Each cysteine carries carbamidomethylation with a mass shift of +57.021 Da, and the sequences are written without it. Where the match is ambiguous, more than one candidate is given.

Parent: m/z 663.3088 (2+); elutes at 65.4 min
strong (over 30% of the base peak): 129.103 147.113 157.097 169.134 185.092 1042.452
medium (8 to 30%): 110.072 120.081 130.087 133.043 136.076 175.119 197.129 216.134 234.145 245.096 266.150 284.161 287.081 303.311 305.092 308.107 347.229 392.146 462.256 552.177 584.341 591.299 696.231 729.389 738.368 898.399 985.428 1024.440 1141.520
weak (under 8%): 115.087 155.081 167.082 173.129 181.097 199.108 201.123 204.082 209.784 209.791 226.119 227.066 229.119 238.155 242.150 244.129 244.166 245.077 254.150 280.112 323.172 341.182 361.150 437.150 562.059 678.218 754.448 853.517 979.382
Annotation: 147.11 y1, 234.15 y2, 347.23 y3, 462.26 y4, 591.30 y5, 738.37 y6, 898.40 y7, 985.43 y8, 1042.45 y9, 1141.52 y10, 185.09 b2, 284.16 b3, 341.18 b4, 979.38 b9, 129.10 y1-H2O, 130.09 y1-NH3, 216.13 y2-H2O, 1024.44 y9-H2O, 167.08 b2-H2O, 266.15 b3-H2O, 323.17 b4-H2O, 157.10 a2, 169.13 PV-CO internal, 173.13 LS-CO internal, 197.13 PV internal, 201.12 LS internal, 226.12 VGS-H2O internal, 227.07 ED-H2O internal, 229.12 DL internal, 244.13 VGS internal, 245.08 ED internal, 254.15 PVG internal, 280.11 CF-CO internal, 287.08 GSC-H2O internal, 305.09 GSC internal, 308.11 CF internal, 392.15 FED internal, 437.15 CFE internal, 552.18 CFED internal, 120.08 imm F, 133.04 imm C(cam)
Proposed sequence: SPVGSCFEDLSK
Reliability: 0.99
PTMs: only the fixed ones | Formula: C56H88N14O21S | Mass error: +4.6 ppm | Neutral mass: 1324.603 Da | Order taken from the database: S1-P2

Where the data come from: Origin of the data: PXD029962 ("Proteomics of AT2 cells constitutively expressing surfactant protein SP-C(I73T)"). In terms of species, the sample is from Mus musculus. AT2 cells isolated, proteins extracted by MPLEx, reduced, alkylated, trypsin digested, C18 desalted; nanoLC (70 cm C18) on Q Exactive HF-X, data-dependent HCD, label-free. Proteins were subjected to digestion with trypsin. MS/MS fragmentation: HCD.